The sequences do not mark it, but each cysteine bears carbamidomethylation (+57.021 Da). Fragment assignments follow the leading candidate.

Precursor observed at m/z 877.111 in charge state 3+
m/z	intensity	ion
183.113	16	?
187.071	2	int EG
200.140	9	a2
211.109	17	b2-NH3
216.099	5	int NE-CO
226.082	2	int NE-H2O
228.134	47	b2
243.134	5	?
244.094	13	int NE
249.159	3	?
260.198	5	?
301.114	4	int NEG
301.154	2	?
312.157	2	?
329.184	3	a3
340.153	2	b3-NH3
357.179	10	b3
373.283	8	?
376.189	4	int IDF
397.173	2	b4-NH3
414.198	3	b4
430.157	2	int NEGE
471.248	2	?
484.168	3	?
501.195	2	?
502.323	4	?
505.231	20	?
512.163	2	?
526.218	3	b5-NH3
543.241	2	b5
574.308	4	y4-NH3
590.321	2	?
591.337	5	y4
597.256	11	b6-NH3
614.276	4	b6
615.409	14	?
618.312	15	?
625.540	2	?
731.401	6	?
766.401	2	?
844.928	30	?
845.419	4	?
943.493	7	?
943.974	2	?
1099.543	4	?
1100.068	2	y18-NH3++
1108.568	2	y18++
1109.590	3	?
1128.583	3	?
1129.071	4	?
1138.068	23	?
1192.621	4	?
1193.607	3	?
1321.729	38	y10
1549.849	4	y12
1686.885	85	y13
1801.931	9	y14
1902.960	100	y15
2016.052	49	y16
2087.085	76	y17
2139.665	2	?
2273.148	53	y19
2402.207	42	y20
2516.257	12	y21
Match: LNEGEAITDHIDFFSVHLPYRR, probability 99%
Calculated monoisotopic mass: 2628.3085 Da
Matched intensity: 75%
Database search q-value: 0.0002
Taxon: Nitrososphaera viennensis
Neutral mass: 2628.311 Da
Order not shown by the fragments: I11-D12, F13-L18, P19-R22

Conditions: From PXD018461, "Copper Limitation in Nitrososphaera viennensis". Material from Nitrososphaera viennensis EN76 was analysed. The sample: strain: EN76; material: cells; treatment: copper limitation (TETA chelator); time: 13 days; extract: TRIzol protein extract. The enzyme used for digestion was trypsin. Which instrument? Q Exactive Plus. Where isotope peaks gave a fragment's charge, it was converted to its singly charged m/z.